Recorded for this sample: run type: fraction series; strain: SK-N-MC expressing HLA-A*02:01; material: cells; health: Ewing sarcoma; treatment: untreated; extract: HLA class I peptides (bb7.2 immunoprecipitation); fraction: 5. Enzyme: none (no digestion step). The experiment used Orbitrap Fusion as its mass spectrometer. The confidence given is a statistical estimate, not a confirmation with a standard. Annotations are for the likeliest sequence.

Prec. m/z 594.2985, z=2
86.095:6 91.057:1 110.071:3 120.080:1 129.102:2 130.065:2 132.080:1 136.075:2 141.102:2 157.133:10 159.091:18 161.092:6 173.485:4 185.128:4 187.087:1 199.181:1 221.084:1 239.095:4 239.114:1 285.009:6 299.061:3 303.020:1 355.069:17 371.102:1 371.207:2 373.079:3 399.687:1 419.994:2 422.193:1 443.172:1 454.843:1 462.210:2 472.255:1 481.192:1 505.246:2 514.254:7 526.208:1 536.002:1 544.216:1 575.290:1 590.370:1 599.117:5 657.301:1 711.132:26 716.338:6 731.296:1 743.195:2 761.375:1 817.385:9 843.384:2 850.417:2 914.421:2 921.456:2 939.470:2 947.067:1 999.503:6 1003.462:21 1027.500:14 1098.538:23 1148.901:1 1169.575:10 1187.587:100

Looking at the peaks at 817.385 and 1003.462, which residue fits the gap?
Delta = 186.077; match: tryptophan (W) (residue mass 186.079).

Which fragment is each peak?
161.092 = y2+, 716.338 = y7+, 817.385 = y8+, 1003.462 = y9+, 185.128 = b2+, 371.207 = b3+, 472.255 = b4+, 914.421 = b8+, 1027.500 = b9+, 514.254 = b9++, 1098.538 = b10+, 939.470 = y9-CH4SO+, 850.417 = b8-CH4SO+, 505.246 = b9-H2O++, 157.133 = a2+, 999.503 = a9+, 1187.587 = prec+, 443.172 = TGM[+15.9949]H internal, 86.095 = imm(L/I), 110.071 = imm(H), 159.091 = imm(W)

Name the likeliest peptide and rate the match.
ALWTGM[+15.9949]HTIAA (very high, 99%)

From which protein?
Rabankyrin-5 (ANKFY1, Q9P2R3), residues 596 to 606.